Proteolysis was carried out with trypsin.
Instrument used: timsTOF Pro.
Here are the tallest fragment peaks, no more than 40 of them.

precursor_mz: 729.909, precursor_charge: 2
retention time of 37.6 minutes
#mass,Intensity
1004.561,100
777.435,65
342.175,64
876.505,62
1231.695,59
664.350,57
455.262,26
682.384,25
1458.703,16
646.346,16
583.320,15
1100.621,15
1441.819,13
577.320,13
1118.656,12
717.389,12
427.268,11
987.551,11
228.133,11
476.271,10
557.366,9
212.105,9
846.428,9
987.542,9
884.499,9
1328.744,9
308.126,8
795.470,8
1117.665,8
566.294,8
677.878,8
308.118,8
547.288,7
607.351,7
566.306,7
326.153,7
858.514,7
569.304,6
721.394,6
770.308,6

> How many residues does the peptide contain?
Its length is 13 residues.

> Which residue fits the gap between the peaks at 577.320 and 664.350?
Taking the difference yields 87.030, in agreement with serine (S), residue mass 87.032.

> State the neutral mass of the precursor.
First m/z − 1.00728, then × 2: 1457.803 Da.

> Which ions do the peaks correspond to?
[(228.133, "b2"), (342.175, "b3"), (427.268, "a4"), (455.262, "b4"), (476.271, "y4"), (566.294, "b5-NH3"), (577.320, "y5"), (583.320, "b5"), (607.351, "y11-H2O(2+)"), (646.346, "y6-H2O"), (664.350, "y6"), (682.384, "b6"), (721.394, "prec-NH3(2+)"), (777.435, "y7"), (795.470, "b7"), (876.505, "y8"), (987.542, "y9-NH3"), (1004.561, "y9"), (1100.621, "y10-NH3"), (1231.695, "y11")]

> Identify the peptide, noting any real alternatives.
NINIQVISTSEIK, 99%